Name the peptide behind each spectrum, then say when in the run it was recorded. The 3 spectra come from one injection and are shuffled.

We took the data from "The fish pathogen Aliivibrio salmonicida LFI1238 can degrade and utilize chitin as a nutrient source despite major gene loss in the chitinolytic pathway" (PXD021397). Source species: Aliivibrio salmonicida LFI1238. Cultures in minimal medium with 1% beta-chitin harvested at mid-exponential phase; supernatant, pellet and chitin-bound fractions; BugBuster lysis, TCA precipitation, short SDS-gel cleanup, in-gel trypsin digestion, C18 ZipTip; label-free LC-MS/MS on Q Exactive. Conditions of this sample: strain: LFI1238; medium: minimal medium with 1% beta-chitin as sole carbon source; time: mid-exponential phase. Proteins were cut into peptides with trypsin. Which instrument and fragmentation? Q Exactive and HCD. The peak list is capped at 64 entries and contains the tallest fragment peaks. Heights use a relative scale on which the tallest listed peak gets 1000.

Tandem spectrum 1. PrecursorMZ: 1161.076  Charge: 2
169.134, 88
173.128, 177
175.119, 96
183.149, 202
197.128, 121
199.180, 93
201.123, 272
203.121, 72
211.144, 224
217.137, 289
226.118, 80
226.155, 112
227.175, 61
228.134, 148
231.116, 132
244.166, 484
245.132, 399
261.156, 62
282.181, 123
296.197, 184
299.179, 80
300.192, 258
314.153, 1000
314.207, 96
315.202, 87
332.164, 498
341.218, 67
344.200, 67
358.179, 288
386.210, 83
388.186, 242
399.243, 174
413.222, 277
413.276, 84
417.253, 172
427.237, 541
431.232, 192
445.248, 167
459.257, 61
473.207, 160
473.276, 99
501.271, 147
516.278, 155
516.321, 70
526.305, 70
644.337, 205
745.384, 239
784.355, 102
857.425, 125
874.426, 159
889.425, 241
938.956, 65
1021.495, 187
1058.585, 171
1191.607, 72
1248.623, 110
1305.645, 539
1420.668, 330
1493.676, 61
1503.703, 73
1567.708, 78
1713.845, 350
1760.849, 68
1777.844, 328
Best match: MLSIVPLM[Oxidation]N[Deamidated]GGGLFETGAGGSAPK 0.99
Assigned peaks: 244.166 [y2] | 315.202 [y3] | 459.257 [y5] | 516.278 [y6] | 644.337 [y8] | 745.384 [y9] | 874.426 [y10] | 1021.495 [y11] | 1191.607 [y13] | 1248.623 [y14] | 1305.645 [y15] | 1420.668 [y16] | 1567.708 [y17] | 784.355 [y17++] | 1777.844 [y19] | 889.425 [y19++] | 938.956 [y20++] | 245.132 [b2] | 332.164 [b3] | 445.248 [b4] | 226.155 [y2-H2O] | 1503.703 [y17-CH4SO] | 1713.845 [y19-CH4SO] | 857.425 [y19-CH4SO++] | 314.153 [b3-H2O] | 427.237 [b4-H2O] | 526.305 [b5-H2O] | 217.137 [a2] | 417.253 [a4] | 169.134 [internal VP-CO] | 173.128 [internal LS-CO] | 183.149 [internal PL-CO] | 197.128 [internal VP] | 201.123 [internal LS] | 211.144 [internal PL] | 228.134 [internal GGL] | 282.181 [internal SIV-H2O] | 296.197 [internal LSI-H2O] | 300.192 [internal SIV] | 314.207 [internal LSI] | 358.179 [internal PLM[Oxidation]] | 413.276 [internal LSIV] | 473.207 [internal PLM[Oxidation]N[Deamidated]]
Elution time: 56.4 minutes

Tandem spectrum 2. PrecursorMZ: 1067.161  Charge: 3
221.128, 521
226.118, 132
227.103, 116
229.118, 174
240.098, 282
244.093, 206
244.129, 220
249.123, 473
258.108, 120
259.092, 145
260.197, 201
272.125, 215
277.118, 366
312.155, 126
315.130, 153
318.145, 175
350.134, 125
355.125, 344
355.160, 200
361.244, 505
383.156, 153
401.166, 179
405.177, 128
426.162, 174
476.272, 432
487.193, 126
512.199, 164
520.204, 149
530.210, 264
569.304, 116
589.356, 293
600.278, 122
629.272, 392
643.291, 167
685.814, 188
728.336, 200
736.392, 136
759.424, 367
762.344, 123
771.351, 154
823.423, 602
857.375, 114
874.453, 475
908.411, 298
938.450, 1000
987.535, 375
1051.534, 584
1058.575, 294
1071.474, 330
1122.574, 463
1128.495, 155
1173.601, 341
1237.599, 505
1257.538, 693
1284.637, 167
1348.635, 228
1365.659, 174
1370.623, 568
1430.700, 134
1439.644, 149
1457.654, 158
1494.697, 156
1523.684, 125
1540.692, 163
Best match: N[Deamidated]GVEEIQHYGELSTFEQDALDSM[Oxidation]LDTLK 0.98
Assigned peaks: 260.197 [y2] | 361.244 [y3] | 476.272 [y4] | 589.356 [y5] | 736.392 [y6] | 823.423 [y7] | 938.450 [y8] | 1051.534 [y9] | 1122.574 [y10] | 1237.599 [y11] | 1365.659 [y12] | 1494.697 [y13] | 272.125 [b3] | 401.166 [b4] | 530.210 [b5] | 643.291 [b6] | 771.351 [b7] | 908.411 [b8] | 1071.474 [b9] | 1128.495 [b10] | 1257.538 [b11] | 629.272 [b11++] | 1370.623 [b12] | 685.814 [b12++] | 1457.654 [b13] | 759.424 [y7-CH4SO] | 874.453 [y8-CH4SO] | 987.535 [y9-CH4SO] | 1058.575 [y10-CH4SO] | 1173.601 [y11-CH4SO] | 1348.635 [y12-NH3] | 1430.700 [y13-CH4SO] | 383.156 [b4-H2O] | 512.199 [b5-H2O] | 1439.644 [b13-H2O] | 1540.692 [b14-H2O] | 244.129 [a3] | 221.128 [internal TF-CO] | 229.118 [internal VE] | 240.098 [internal EQ-H2O] | 244.093 [internal QD] | 249.123 [internal TF] | 258.108 [internal EQ] | 259.092 [internal EE] | 277.118 [internal FE] | 315.130 [internal QDA] | 350.134 [internal YGE] | 405.177 [internal FEQ] | 487.193 [internal HYGE] | 520.204 [internal FEQD]
Elution time: 58.2 minutes

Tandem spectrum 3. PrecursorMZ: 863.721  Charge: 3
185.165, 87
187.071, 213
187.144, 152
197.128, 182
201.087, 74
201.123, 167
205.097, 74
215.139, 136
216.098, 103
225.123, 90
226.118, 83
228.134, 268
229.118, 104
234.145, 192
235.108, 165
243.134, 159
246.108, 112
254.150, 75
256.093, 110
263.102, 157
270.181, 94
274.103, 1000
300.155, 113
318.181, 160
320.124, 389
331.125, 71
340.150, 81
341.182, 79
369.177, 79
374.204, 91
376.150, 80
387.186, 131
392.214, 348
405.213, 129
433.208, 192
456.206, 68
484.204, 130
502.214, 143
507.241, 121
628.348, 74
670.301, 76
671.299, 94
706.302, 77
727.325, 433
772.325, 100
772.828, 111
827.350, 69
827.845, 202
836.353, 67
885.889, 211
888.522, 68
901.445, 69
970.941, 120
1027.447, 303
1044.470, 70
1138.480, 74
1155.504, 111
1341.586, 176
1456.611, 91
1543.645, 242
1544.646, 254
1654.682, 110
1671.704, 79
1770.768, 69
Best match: SGELDFGIVQSDWQYHGYN[Deamidated]GTSK 0.99
Assigned peaks: 234.145 [y2] | 392.214 [y4] | 507.241 [y5] | 670.301 [y6] | 727.325 [y7] | 1027.447 [y9] | 1155.504 [y10] | 1341.586 [y11] | 671.299 [y11++] | 1456.611 [y12] | 1543.645 [y13] | 772.325 [y13++] | 1671.704 [y14] | 836.353 [y14++] | 1770.768 [y15] | 885.889 [y15++] | 970.941 [y17++] | 1044.470 [y18++] | 274.103 [b3] | 387.186 [b4] | 502.214 [b5] | 706.302 [b7] | 374.204 [y4-H2O] | 1138.480 [y10-NH3] | 1654.682 [y14-NH3] | 827.350 [y14-H2O++] | 827.845 [y14-NH3++] | 256.093 [b3-H2O] | 369.177 [b4-H2O] | 484.204 [b5-H2O] | 246.108 [a3] | 187.071 [internal GE] | 201.123 [internal LD-CO] | 205.097 [internal FG] | 215.139 [internal EL-CO] | 216.098 [internal QS] | 225.123 [internal EL-H2O] | 228.134 [internal VQ] | 229.118 [internal LD] | 235.108 [internal DF-CO] | 243.134 [internal EL] | 263.102 [internal DF] | 270.181 [internal GIV] | 300.155 [internal GEL] | 318.181 [internal FGI] | 320.124 [internal DFG] | 331.125 [internal QSD] | 433.208 [internal LDFG] | 772.828 [y13++ isotope] | 1544.646 [y13 isotope]
Elution time: 44.2 minutes